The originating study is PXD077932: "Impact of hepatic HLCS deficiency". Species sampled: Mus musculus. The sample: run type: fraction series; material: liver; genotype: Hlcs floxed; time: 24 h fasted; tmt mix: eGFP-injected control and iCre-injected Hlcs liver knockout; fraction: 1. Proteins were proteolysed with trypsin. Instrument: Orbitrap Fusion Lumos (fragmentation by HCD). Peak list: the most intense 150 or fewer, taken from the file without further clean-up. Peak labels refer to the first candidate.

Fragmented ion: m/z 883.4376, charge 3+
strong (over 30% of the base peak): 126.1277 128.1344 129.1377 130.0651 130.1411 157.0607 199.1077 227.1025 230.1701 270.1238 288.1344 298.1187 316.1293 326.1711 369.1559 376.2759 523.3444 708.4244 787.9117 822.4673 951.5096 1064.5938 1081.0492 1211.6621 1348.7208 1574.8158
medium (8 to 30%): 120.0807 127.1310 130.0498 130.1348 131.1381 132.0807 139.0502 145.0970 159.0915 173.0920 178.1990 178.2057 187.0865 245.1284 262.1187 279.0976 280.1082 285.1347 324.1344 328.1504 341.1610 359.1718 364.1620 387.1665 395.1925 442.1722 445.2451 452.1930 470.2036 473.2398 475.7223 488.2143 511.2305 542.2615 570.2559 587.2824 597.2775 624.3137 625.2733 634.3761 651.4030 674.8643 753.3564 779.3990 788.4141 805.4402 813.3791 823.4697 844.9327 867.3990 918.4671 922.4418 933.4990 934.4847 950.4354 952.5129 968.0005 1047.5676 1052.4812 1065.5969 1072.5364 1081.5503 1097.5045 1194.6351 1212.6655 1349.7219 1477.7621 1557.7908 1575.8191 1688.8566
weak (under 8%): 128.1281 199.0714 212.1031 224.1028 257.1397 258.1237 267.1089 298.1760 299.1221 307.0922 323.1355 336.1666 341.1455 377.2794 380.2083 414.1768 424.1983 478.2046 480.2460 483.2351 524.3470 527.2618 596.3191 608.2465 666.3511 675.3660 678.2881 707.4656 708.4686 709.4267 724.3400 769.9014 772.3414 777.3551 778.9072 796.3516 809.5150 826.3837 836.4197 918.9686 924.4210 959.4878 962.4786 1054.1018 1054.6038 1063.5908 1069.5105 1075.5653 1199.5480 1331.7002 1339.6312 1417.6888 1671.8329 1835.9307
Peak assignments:
120.0807 → imm F
126.1277 → tag reporter
127.1310 → tag reporter
128.1281 → tag reporter
128.1344 → tag reporter
129.1377 → tag reporter
130.1348 → tag reporter
130.1411 → tag reporter
131.1381 → tag reporter
145.0970 → internal-AT-CO
159.0915 → imm W
173.0920 → internal-AT
199.1077 → internal-TP
212.1031 → internal-NP
227.1025 → internal-PE
230.1701 → tag ion
257.1397 → internal-HF-CO
258.1237 → internal-WA
262.1187 → internal-FN
267.1089 → internal-EH
285.1347 → internal-HF
288.1344 → a2+
298.1187 → b2-H2O+
299.1221 → b2-H2O+ M+1
316.1293 → b2+
323.1355 → internal-NPE-H2O
326.1711 → internal-PEV
328.1504 → internal-TPE
341.1455 → internal-NPE
359.1718 → a3+
364.1620 → internal-PEH
369.1559 → b3-H2O+
376.2759 → y1+
377.2794 → y1+ M+1
387.1665 → b3+
414.1768 → internal-EHF
470.2036 → b4-H2O+
473.2398 → internal-PEVF
478.2046 → internal-NPEH
488.2143 → b4+
511.2305 → internal-PEHF
523.3444 → y2+
524.3470 → y2+ M+1
527.2618 → internal-EHFL
587.2824 → internal-PEVFN
624.3137 → internal-PEHFL
634.3761 → y3-NH3+
651.4030 → y3+
666.3511 → y9-NH3++
674.8643 → y9++
675.3660 → y9++ M+1
708.4244 → y4+
709.4267 → y4+ M+1
753.3564 → internal-PEHFLE
778.9072 → y11-H2O++
779.3990 → y11-NH3++
787.9117 → y11++
788.4141 → y11++ M+1
805.4402 → y5-NH3+
813.3791 → b7+
822.4673 → y5+
823.4697 → y5+ M+1
836.4197 → y12-NH3++
844.9327 → y12++
918.4671 → y13++
918.9686 → y13++ M+1
933.4990 → y6-H2O+
934.4847 → y6-NH3+
951.5096 → y6+
952.5129 → y6+ M+1
959.4878 → y14-NH3++
968.0005 → y14++
1047.5676 → y7-NH3+
1064.5938 → y7+
1065.5969 → y7+ M+1
1072.5364 → y16-NH3++
1081.0492 → y16++
1081.5503 → y16++ M+1
1194.6351 → y8-NH3+
1211.6621 → y8+
1212.6655 → y8+ M+1
1331.7002 → y9-NH3+
1348.7208 → y9+
1349.7219 → y9+ M+1
1477.7621 → y10+
1557.7908 → y11-NH3+
1574.8158 → y11+
1575.8191 → y11+ M+1
1671.8329 → y12-NH3+
1688.8566 → y12+
1835.9307 → y13+
Peptide call: EWATPEVFNPEHFLENGQFK(tmt)
ID confidence: 99%
Modified residues: a TMT 6/10/11-plex tag on K20; Chemical formula: C121[13C]4H175N28[15N]O35; Calculated monoisotopic mass: 2647.2910 Da; Intensity explained: 76%; Bond coverage: 17 of 19; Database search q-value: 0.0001; Protein: Cytochrome P450 2J5 (Cyp2j5, O54749); Position in protein: 413-432; Residues the ladder does not order: E1-W2, P5-E6